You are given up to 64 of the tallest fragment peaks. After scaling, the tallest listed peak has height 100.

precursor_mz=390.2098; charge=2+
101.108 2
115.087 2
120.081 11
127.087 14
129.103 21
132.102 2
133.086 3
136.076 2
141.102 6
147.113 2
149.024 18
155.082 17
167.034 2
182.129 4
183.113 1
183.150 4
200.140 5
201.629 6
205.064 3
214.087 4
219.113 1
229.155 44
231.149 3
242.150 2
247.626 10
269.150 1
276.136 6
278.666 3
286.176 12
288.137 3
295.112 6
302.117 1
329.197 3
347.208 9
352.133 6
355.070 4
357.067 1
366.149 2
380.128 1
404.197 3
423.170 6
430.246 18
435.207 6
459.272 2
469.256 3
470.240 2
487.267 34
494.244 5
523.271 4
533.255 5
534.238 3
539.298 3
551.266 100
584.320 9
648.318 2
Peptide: KAFM[Oxidation]GPL, high
Modified residues: oxidation on M4 | Chemical formula: C36H58N8O9S | Monoisotopic mass: 778.4047 Da | Explained intensity: 77% | Cleavages seen: 5 of 6 | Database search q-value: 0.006 | Precursor neutral mass: 778.405 Da | Peptide ends: one end was not made by the enzyme
Annotation: 132.102 is y1; 229.155 is y2; 286.176 is y3; 200.140 is b2; 347.208 is b3; 494.244 is b4; 247.626 is b4++; 551.266 is b5; 276.136 is b5++; 648.318 is b6; 182.129 is b2-H2O; 183.113 is b2-NH3; 329.197 is b3-H2O; 430.246 is b4-CH4SO; 487.267 is b5-CH4SO; 533.255 is b5-H2O; 534.238 is b5-NH3; 584.320 is b6-CH4SO; 101.108 is a1; 523.271 is a5; 127.087 is internal GP-CO; 155.082 is internal GP; 205.064 is internal M[Oxidation]G; 219.113 is internal AF; 295.112 is internal FM[Oxidation]; 302.117 is internal M[Oxidation]GP; 352.133 is internal FM[Oxidation]G; 366.149 is internal AFM[Oxidation]; 423.170 is internal AFM[Oxidation]G; 120.081 is immonium F

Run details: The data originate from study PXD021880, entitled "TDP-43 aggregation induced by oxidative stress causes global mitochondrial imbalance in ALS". Sample conditions: organism: Mus musculus. Enzyme used for proteolysis: trypsin. Mass spectrometer used: Q Exactive HF. The peak lists were processed by MaxQuant, which moves fragments of known charge to their 1+ m/z.